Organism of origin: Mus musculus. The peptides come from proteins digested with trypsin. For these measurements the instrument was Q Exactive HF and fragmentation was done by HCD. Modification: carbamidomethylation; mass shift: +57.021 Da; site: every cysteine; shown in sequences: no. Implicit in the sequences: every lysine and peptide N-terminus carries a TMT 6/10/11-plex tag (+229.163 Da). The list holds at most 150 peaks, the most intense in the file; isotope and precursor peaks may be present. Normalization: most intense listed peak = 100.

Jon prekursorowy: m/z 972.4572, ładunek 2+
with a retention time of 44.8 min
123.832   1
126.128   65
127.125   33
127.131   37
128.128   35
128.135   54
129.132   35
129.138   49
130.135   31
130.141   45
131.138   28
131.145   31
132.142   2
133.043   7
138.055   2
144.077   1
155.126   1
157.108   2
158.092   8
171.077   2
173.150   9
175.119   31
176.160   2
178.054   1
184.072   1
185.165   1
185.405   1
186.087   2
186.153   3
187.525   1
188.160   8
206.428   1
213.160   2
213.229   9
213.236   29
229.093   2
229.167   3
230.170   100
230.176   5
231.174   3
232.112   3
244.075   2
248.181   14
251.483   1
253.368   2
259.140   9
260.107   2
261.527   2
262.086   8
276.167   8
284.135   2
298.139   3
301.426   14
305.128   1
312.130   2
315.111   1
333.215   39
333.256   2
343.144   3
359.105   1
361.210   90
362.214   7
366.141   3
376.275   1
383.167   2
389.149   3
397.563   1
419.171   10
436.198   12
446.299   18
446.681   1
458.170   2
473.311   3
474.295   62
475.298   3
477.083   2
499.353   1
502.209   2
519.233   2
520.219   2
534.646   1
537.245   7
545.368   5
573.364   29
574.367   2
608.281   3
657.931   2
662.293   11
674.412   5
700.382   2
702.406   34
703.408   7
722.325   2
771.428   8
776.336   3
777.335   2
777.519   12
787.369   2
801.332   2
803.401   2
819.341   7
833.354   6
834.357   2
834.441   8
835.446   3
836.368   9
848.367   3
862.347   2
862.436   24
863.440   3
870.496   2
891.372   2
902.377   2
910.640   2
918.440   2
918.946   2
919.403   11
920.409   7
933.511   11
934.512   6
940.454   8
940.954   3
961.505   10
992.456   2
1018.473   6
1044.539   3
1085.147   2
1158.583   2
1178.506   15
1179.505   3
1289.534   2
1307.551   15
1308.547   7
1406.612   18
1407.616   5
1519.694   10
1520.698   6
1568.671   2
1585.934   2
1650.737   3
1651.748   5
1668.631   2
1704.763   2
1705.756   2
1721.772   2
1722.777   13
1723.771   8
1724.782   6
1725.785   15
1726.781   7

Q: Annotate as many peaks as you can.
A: reporter ion (126.128), reporter ion (127.125), reporter ion (127.131), reporter ion (128.128), reporter ion (128.135), reporter ion (129.132), reporter ion (129.138), reporter ion (130.135), reporter ion (130.141), reporter ion (131.138), reporter ion (131.145), reporter ion isotope (132.142), imm. C(cam) (133.043), y1-H2O (157.108), y1-NH3 (158.092), y1 (175.119), int IV-CO (185.165), int NA (186.087), int IV (213.160), int NN (229.093), cleaved tag (230.170), cleaved tag isotope (231.174), int CV-CO (232.112), y2-NH3 (259.140), int CV (260.107), int M(ox)N (262.086), y2 (276.167), a1 (333.215), b1 (361.210), b1 isotope (362.214), int VEC (389.149), y3-NH3 (419.171), y3 (436.198), a2 (446.299), b2 (474.295), b2 isotope (475.298), y4-H2O (519.233), y4-NH3 (520.219), y4 (537.245), a3 (545.368), b3 (573.364), b3 isotope (574.367), y5 (608.281), a4 (674.412), b4 (702.406), b4 isotope (703.408), y6 (722.325), y7-NH3 (819.341), a5 (834.441), a5 isotope (835.446), y7 (836.368), b5 (862.436), b5 isotope (863.440), y8-CH4SO (919.403), y8-CH4SO isotope (920.409), a6 (933.511), a6 isotope (934.512), precursor-CH4SO^2 (940.454), precursor-CH4SO^2 isotope (940.954), b6 (961.505), y9-CH4SO (1018.473), b7-CH4SO (1044.539), b8-CH4SO (1158.583), y10-CH4SO (1178.506), y10-CH4SO isotope (1179.505), y11-CH4SO (1307.551), y11-CH4SO isotope (1308.547), y12-CH4SO (1406.612), y12-CH4SO isotope (1407.616), y13-CH4SO (1519.694), y13-CH4SO isotope (1520.698), b12-H2O (1650.737), b12-H2O isotope (1651.748)

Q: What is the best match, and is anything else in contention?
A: MIVECVM(ox)NNATCTR [very high, 99%]

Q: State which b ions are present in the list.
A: b1, b2, b3, b4, b5 and b6.

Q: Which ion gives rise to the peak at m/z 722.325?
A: m/z 722.325 is identified as y6, representing the last 6 residues (NATCTR), charge 1+.